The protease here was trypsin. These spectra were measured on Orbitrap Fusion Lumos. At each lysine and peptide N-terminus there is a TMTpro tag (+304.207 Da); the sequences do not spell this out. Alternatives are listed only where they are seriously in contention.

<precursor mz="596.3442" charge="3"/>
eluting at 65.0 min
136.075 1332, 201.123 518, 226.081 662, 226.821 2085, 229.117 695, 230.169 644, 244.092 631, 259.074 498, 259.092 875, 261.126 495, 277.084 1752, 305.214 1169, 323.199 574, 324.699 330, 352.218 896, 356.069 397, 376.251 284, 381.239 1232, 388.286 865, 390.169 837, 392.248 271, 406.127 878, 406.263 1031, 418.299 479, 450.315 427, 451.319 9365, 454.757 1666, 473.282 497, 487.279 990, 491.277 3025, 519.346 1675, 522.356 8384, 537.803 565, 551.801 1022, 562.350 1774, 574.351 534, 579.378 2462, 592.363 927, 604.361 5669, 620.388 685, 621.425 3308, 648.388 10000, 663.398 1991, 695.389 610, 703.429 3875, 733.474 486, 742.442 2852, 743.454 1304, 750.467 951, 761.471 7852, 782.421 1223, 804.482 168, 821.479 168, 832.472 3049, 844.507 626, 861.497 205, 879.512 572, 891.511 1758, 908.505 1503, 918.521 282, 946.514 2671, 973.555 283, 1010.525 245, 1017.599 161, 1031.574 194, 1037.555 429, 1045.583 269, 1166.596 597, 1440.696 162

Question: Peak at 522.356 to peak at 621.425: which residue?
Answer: The peaks are 99.069 apart, matching valine (V) with residue mass 99.068.

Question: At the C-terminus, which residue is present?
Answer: The residue is lysine (K).

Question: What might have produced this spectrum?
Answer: TLELM(+15.99)EEVAK (0.99)

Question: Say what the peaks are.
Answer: EV-CO internal 201.123, EV internal 229.117, M(+15.99)E-H2O internal 259.074, EE internal 259.092, LM(+15.99) internal 261.126, M(+15.99)E internal 277.084, whole tag 305.214, ELM(+15.99) internal 390.169, M(+15.99)EE internal 406.127, b1 406.263, y1 451.319, b2 519.346, y2 522.356, a3 620.388, y3 621.425, b3 648.388, a4 733.474, b4-H2O 743.454, y4 750.467, b4 761.471, b5-CH4SO 844.507, y5-H2O 861.497, y5 879.512, b5 908.505, b6-CH4SO 973.555, b6 1037.555, b7 1166.596

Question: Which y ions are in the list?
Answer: y1, y2, y3, y4 and y5.

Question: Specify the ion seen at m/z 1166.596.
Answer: m/z 1166.596 is identified as b7, representing the first 7 residues (TLELMEE), charge 1+.

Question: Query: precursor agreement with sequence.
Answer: The calculated m/z is 596.3421, so the error is +3.6 ppm.